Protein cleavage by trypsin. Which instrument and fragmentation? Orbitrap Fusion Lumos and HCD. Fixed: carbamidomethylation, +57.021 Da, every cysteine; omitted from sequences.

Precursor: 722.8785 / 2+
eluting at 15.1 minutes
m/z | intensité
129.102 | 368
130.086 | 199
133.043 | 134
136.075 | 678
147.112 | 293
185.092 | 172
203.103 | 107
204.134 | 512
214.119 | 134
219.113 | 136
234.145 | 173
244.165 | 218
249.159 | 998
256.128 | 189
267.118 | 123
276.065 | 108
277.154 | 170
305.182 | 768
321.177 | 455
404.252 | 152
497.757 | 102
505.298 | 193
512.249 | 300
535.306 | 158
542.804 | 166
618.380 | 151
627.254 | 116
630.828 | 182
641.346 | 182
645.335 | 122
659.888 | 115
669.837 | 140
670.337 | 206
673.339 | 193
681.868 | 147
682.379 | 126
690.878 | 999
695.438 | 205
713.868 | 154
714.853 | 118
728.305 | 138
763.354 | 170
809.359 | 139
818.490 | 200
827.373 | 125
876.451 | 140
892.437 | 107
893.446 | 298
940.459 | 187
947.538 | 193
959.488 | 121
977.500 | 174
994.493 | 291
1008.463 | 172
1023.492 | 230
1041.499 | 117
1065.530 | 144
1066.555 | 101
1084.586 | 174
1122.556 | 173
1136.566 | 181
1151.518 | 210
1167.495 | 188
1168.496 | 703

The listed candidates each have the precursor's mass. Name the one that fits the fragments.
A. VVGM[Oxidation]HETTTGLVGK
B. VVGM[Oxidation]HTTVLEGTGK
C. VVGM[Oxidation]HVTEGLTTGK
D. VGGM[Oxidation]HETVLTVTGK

Option D: VGGM[Oxidation]HETVLTVTGK.

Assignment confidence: 99%
Fragment assignments: {"147.112": "y1", "204.134": "y2", "305.182": "y3", "404.252": "y4", "505.298": "y5", "618.380": "y6", "818.490": "y8", "947.538": "y9", "1084.586": "y10", "542.804": "y10++", "673.339": "y13++", "214.119": "b3", "627.254": "b6", "728.305": "b7", "827.373": "b8", "940.459": "b9", "1041.499": "b10", "130.086": "y1-NH3", "641.346": "y13-CH4SO++", "809.359": "b8-H2O", "876.451": "b9-CH4SO", "977.500": "b10-CH4SO", "1023.492": "b10-H2O", "512.249": "b10-H2O++", "1122.556": "b11-H2O", "129.102": "a2", "690.878": "precursor-CH4SO++", "713.868": "precursor-H2O++"}